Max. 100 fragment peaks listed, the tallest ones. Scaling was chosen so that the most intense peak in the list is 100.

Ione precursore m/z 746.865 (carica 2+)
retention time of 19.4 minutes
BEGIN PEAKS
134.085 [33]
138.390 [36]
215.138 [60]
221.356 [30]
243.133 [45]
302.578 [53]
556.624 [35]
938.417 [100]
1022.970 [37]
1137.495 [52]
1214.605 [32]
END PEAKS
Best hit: EILAQGTGSSEASSR (60%)
Neutral mass: 1491.715 Da
Assignments: a2 (215.138); b2 (243.133); y10 (938.417); y12 (1137.495)

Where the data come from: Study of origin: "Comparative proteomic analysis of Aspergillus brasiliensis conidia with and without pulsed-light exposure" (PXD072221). This sample is of Aspergillus brasiliensis CBS 101740 origin. Conditions of this sample: strain: CBS 101740; material: conidia; treatment: untreated control; dose: 0 J/cm2. The peptides result from digestion with trypsin. The data come from Q Exactive HF.